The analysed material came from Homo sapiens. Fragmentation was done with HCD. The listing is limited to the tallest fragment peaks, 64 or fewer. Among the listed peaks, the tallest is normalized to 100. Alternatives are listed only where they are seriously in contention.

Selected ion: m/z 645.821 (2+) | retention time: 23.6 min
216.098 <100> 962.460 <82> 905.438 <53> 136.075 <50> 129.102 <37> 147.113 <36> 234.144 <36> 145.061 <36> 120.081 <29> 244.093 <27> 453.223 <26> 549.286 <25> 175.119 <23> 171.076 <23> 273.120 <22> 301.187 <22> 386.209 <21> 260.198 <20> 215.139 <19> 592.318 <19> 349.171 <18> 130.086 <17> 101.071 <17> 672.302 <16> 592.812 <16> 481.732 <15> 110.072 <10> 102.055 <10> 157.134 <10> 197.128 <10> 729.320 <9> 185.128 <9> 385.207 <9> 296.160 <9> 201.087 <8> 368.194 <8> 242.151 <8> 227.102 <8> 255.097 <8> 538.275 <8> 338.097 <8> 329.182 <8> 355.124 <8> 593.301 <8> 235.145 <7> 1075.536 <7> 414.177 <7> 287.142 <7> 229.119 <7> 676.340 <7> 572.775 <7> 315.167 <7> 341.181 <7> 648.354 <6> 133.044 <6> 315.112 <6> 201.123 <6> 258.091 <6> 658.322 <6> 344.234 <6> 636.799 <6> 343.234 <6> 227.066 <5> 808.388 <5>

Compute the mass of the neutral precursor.
1289.627 Da, obtained as 2 × (m/z − 1.00728).

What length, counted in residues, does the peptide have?
A total of 13 residues.

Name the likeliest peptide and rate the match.
SGAIGPC(cam)VSLN(deam)SK, probability 0.99

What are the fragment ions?
147.11 y1
234.14 y2
349.17 y3
549.29 y5
648.35 y6
808.39 y7
905.44 y8
453.22 y8^2
962.46 y9
481.73 y9^2
1075.54 y10
538.28 y10^2
145.06 b2
216.10 b3
329.18 b4
129.10 y1-H2O
130.09 y1-NH3
593.30 y12-H2O^2
368.19 b5-H2O
301.19 a4
157.13 internal AI-CO
185.13 internal AI
201.12 internal SL
229.12 internal LN(deam)
242.15 internal GAI
258.09 internal PC(cam)
315.11 internal GPC(cam)
414.18 internal GPC(cam)V
672.30 internal PC(cam)VSLN(deam)
133.04 immonium C(cam)

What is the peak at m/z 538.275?
The ion at m/z 538.275 is y10^2, corresponding to the last 10 residues (IGPCVSLNSK), charge 2+.

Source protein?
Protein transport protein Sec23A (SEC23A, Q15436), residues 417 to 429.

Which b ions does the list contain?
b2, b3 and b4.